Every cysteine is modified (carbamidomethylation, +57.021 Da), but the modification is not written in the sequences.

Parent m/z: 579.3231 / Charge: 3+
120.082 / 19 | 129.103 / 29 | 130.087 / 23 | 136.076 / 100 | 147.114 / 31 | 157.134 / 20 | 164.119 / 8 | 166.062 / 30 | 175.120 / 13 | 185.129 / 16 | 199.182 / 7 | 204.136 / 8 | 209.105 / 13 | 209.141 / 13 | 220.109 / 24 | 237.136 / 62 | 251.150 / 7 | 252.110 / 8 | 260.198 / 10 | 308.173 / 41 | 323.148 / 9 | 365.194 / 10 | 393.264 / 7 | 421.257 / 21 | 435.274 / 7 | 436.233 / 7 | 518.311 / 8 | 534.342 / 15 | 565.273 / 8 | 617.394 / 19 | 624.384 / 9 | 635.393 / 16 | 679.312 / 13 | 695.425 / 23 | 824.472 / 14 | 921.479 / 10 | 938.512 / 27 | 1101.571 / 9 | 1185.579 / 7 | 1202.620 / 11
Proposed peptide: VHAILTYNEANHLIK
Certainty: 0.99
Elemental formula: C79H126N22O22
Calculated monoisotopic mass: 1734.9417 Da
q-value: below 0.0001
Neutral mass: 1734.947 Da
Peak assignments: 129.103 is y1-H2O | 130.087 is y1-NH3 | 136.076 is imm. Y | 147.114 is y1 | 157.134 is int. AI-CO | 185.129 is int. AI | 209.105 is int. HA | 209.141 is a2 | 237.136 is b2 | 251.150 is int. HL | 252.110 is int. NH | 260.198 is y2 | 308.173 is b3 | 323.148 is int. ANH | 365.194 is int. NHL | 393.264 is a4 | 421.257 is b4 | 435.274 is int. HAIL | 436.233 is int. ANHL | 534.342 is b5 | 624.384 is y5 | 635.393 is b6 | 695.425 is y6 | 824.472 is y7 | 921.479 is y8-NH3 | 938.512 is y8 | 1101.571 is y9 | 1185.579 is y10-NH3 | 1202.620 is y10

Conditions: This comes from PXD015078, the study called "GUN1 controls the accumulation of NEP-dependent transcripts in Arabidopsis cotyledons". Organism(s): Arabidopsis thaliana. The sample: strain: Col-0; genotype: wild type; material: seedlings (cotyledons); treatment: none (no lincomycin); time: 6 days after sowing; extract: soluble protein fraction. The sample was digested using trypsin. Which instrument? Q Exactive.